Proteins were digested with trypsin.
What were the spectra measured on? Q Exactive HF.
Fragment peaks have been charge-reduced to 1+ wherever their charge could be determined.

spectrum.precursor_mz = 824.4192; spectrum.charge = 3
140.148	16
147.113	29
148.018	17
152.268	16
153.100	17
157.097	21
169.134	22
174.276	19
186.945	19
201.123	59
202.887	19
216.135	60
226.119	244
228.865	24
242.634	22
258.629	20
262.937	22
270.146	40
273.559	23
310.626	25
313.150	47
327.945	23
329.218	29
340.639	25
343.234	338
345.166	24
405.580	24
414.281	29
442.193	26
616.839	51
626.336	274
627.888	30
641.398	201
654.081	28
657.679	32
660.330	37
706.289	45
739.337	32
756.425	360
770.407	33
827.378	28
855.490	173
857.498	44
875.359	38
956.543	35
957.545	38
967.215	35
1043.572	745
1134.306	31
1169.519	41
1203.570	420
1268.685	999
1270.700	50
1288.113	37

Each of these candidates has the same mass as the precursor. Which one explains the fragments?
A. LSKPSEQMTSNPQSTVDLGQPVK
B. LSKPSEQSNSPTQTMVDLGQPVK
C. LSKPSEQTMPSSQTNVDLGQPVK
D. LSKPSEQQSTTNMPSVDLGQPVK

Candidate A. Matched b and y ion counts: 12 for A, 8 for B, 8 for C and 8 for D.

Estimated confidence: 0.99
Fragment annotation:
mz,ion
1268.685,y12
1043.572,y10
1203.570,b11
756.425,y7
343.234,y3
626.336,y12-NH3²⁺
226.119,int PQ
641.398,y6
855.490,y8
216.135,int SK
201.123,b2
313.150,int PQS
957.545,y9+i
956.543,y9
770.407,b7
329.218,b3
147.113,y1
442.193,int PSEQ